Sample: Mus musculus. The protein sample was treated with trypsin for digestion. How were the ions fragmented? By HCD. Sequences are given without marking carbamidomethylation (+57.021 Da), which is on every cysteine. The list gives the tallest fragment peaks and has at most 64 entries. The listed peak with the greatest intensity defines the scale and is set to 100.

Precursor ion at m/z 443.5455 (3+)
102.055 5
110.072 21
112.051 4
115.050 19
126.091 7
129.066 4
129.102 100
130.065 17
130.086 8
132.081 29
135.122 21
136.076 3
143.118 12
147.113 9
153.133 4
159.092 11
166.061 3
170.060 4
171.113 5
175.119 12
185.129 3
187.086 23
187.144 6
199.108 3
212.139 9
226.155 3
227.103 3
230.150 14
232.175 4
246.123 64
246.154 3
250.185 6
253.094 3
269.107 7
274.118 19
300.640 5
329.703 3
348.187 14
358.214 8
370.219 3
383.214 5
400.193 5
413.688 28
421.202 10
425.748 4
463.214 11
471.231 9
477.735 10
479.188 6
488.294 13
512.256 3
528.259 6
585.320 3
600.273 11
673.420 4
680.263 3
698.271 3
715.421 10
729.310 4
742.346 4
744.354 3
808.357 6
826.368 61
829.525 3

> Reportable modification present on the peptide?
No, none.

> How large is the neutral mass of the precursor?
1327.615 Da, where the mass equals 3 times (m/z − 1.00728).

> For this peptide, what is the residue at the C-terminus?
Lysine (K)

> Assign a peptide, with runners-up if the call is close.
SWTKPEHDGGSK, probability 99%

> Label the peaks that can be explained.
147.113 → y(1)
348.187 → y(4)
463.214 → y(5)
600.273 → y(6)
300.640 → y(6)²⁺
729.310 → y(7)
826.368 → y(8)
413.688 → y(8)²⁺
477.735 → y(9)²⁺
528.259 → y(10)²⁺
274.118 → b(2)
129.102 → y(1)-H2O
130.086 → y(1)-NH3
808.357 → y(8)-H2O
246.123 → a(2)
479.188 → internal-PEHD
102.055 → imm. E
110.072 → imm. H
159.092 → imm. W

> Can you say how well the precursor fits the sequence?
Theoretical m/z = 443.5458, thus error = -0.8 ppm.

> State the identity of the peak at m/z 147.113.
m/z: 147.113 | Ion: y(1) | Description: the last residue (K), charge 1+